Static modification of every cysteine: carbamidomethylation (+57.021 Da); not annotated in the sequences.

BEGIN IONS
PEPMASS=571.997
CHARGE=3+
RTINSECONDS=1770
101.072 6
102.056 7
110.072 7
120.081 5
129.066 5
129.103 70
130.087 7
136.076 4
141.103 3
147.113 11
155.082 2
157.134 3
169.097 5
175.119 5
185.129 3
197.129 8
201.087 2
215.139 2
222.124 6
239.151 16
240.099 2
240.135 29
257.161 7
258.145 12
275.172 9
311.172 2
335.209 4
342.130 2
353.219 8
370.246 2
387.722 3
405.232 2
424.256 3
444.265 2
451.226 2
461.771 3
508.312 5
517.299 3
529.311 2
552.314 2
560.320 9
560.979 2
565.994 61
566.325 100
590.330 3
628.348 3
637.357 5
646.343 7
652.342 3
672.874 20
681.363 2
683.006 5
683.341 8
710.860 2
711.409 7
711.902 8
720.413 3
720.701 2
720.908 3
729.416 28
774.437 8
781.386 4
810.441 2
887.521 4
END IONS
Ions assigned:
m/z 147.113: y1 +K
m/z 275.172: y2 +Q
m/z 517.299: y4 +LE
m/z 646.343: y5 +E
m/z 774.437: y6 +K
m/z 387.722: y6^2
m/z 887.521: y7 +I
m/z 444.265: y7^2
m/z 508.312: y8^2 +K
m/z 637.357: y10^2 +EE
m/z 672.874: y11^2 +A
m/z 729.416: y12^2 +I
m/z 529.311: y13^3 +K
m/z 257.161: b2 +QK
m/z 370.246: b3 +I
m/z 720.413: b12^2
m/z 129.103: y1-18
m/z 130.087: y1-17
m/z 258.145: y2-17
m/z 628.348: y10-18^2
m/z 720.908: y12-17^2
m/z 239.151: b2-18
m/z 240.135: b2-17
m/z 353.219: b3-17
m/z 424.256: b4-17
m/z 552.314: b5-18
m/z 681.363: b6-18
m/z 810.441: b7-17
m/z 405.232: b7-18^2
m/z 461.771: b8-18^2
m/z 711.409: b12-18^2
m/z 711.902: b12-17^2
m/z 101.072: a1
m/z 565.994: precursor-18^3
m/z 566.325: precursor-17^3
m/z 157.134: internal IA-28
m/z 185.129: internal IA
m/z 201.087: internal AE
m/z 102.056: Imm-E
Sequence: QKIAEEKIKELEQK, 0.99
Calculated monoisotopic mass: 1712.9672 Da | Bonds covered: 11 of 13 | Protein: Prefoldin subunit 1 (PFDN1, O60925) | Observed mass: 1712.969 Da | Order taken from the database: L11-E12

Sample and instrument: The sample was prepared from Homo sapiens. Experimental condition: strain: K562; material: cytoplasmic fraction; extract: total protein; method: nanoLC-MS/MS Q Exactive Plus, data-dependent; fraction: unfractionated. The proteins underwent trypsin digestion. The method of fragmentation was HCD.